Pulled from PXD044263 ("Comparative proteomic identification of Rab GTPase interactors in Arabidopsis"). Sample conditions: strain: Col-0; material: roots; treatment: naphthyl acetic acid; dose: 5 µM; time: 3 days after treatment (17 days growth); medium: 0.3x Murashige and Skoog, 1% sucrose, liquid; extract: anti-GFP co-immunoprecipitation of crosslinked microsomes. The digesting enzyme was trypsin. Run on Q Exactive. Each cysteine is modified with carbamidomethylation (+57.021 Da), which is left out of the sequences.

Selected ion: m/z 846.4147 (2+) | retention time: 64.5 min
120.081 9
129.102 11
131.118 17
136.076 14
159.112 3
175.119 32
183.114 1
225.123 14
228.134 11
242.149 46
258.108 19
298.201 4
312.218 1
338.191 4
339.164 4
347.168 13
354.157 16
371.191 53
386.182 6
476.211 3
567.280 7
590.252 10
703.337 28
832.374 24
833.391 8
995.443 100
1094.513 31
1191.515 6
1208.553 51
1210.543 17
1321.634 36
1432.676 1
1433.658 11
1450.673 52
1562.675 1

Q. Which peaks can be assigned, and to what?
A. 175.119 y1 +R; 347.168 y3 +GD; 476.211 y4 +E; 590.252 y5 +N; 703.337 y6 +L; 832.374 y7 +E; 995.443 y8 +Y; 1094.513 y9 +V; 1208.553 y10 +N; 1321.634 y11 +L; 1450.673 y12 +E; 242.149 b2 +IQ; 371.191 b3 +E; 1191.515 y10-NH3; 1432.676 y12-H2O; 1433.658 y12-NH3; 225.123 b2-NH3; 228.134 LN internal; 258.108 QE internal; 136.076 imm(Y)

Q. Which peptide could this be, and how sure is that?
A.
1) IQELNVYELNEGDR 0.99

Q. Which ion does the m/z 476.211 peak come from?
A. The identity of the m/z 476.211 peak is y4: the last 4 residues (EGDR), charge 1+.

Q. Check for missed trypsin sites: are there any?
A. None present.

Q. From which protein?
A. Allene oxide cyclase 3, chloroplastic (AOC3, Q9LS01), residues 85 to 98.